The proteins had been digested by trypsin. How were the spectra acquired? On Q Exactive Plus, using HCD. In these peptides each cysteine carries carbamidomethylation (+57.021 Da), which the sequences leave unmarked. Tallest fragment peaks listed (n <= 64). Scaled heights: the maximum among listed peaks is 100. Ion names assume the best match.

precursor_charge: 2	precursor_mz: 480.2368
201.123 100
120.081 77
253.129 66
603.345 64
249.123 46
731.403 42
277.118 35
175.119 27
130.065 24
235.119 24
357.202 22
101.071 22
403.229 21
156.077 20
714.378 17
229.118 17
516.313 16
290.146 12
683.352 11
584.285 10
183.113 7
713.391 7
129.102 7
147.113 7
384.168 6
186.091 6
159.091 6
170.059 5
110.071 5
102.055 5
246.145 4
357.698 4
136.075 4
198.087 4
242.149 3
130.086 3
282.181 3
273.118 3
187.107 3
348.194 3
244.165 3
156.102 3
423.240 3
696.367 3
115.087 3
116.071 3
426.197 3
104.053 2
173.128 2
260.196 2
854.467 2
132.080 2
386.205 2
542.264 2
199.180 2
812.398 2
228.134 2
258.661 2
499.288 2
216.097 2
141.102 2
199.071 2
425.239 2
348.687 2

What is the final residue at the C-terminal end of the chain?
Histidine, i.e. H.

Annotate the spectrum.
102.055: Imm-E
104.053: Imm-M
110.071: Imm-H
120.081: Imm-F
156.077: y1
235.119: y2-H2O
249.123: a2
253.129: y2
277.118: b2
348.194: a3
384.168: y3
584.285: y5
683.352: y6
812.398: y7

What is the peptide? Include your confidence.
FEVSLMPH (prob. 0.99)

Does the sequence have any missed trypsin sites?
It has none.

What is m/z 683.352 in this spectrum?
The peak at m/z 683.352 belongs to y6, i.e. the last 6 residues (VSLMPH), charge 1+.

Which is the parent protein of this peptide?
Uncharacterized protein (Mp_4g16280, A0AAF6BAG4), residues 275 to 282 (not unique: other genes encoding it, 1).